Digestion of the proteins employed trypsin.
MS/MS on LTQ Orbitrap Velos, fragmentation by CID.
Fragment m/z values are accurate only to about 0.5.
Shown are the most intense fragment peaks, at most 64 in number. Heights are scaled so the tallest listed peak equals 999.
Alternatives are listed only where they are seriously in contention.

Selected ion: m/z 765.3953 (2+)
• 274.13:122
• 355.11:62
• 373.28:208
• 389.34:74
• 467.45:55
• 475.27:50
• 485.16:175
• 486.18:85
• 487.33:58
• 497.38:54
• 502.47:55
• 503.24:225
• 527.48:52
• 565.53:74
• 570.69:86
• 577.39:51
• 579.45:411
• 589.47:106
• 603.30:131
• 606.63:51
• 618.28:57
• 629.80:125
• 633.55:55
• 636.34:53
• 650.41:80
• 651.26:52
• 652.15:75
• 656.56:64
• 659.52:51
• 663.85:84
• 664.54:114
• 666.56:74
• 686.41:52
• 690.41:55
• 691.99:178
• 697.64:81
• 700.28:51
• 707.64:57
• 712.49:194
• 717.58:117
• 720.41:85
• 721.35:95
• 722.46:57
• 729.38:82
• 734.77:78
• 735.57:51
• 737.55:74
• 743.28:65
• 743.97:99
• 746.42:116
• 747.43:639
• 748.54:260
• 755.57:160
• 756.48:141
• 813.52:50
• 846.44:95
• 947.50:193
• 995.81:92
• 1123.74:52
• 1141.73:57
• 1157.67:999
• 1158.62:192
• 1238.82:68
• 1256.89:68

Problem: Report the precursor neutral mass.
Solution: 1528.776 Da, the result of (m/z minus 1.00728) times 2.

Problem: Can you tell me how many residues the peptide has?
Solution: 14 residues.

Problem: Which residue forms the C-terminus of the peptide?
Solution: The residue is arginine (R).

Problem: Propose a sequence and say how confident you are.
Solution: AEATPLTEQSIDVR (prob. 99%)

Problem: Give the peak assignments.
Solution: y2+ at 274.13 | y3+ at 389.34 | y4+ at 502.47 | y5+ at 589.47 | y6+ at 717.58 | y7+ at 846.44 | y8+ at 947.50 | y10+ at 1157.67 | y10++ at 579.45 | y11++ at 629.80 | b4+ at 373.28 | b8+ at 813.52 | b11+ at 1141.73 | b4-H2O+ at 355.11 | b6-H2O+ at 565.53 | b7-H2O+ at 666.56 | b11-H2O+ at 1123.74 | b12-H2O+ at 1238.82 | y10+ M+1 at 1158.62

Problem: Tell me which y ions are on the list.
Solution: y2, y3, y4, y5, y6, y7, y8, y10 and y11.

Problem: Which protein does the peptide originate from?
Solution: Alpha-2-macroglobulin (MXAN_0585, Q1DES0), residues 777 to 790.

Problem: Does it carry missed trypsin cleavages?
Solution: Missed sites: 0.

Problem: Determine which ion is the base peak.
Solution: At m/z 1157.67 the ion is y10+, which denotes the last 10 residues (PLTEQSIDVR), charge 1+.